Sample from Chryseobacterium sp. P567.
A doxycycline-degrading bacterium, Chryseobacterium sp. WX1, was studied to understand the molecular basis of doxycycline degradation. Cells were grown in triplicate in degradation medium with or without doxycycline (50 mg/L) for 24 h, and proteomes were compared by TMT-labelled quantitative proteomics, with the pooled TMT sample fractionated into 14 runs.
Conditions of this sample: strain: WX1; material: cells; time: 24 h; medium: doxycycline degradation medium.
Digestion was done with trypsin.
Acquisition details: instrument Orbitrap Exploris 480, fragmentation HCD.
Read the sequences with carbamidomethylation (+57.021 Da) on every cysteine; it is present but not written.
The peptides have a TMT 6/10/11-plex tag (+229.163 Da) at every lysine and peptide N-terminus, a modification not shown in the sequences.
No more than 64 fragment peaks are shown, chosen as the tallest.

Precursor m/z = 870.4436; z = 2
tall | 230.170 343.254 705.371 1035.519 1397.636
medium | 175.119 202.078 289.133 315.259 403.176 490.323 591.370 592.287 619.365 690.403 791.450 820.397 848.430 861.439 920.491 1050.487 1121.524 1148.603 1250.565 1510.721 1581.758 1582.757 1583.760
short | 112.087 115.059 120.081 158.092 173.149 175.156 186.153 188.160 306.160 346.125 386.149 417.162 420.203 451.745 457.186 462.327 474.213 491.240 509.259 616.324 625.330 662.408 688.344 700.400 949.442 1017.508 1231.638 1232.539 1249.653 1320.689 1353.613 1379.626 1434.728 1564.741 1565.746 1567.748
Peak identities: 175.119 = y1, 306.160 = y2, 420.203 = y3, 491.240 = y4, 592.287 = y5, 705.371 = y6, 820.397 = y7, 949.442 = y8, 1050.487 = y9, 1121.524 = y10, 1250.565 = y11, 1397.636 = y12, 343.254 = b1, 490.323 = b2, 619.365 = b3, 690.403 = b4, 791.450 = b5, 920.491 = b6, 1035.519 = b7, 1148.603 = b8, 1249.653 = b9, 1320.689 = b10, 1434.728 = b11, 158.092 = y1-NH3, 289.133 = y2-NH3, 403.176 = y3-NH3, 474.213 = y4-NH3, 688.344 = y6-NH3, 1379.626 = y12-H2O, 1017.508 = b7-H2O, 1231.638 = b9-H2O, 315.259 = a1, 462.327 = a2, 591.370 = a3, 662.408 = a4, 861.439 = precursor-H2O++, 346.125 = TED internal, 417.162 = ATED internal, 112.087 = imm. R-NH3, 120.081 = imm. F, 230.170 = cleaved tag
Call: LFEATEDITANMR [very high, 99%]
Mods: only the fixed ones | Monoisotopic mass: 1738.8763 Da | Intensity explained: 79% | Residues whose order the peaks leave open: none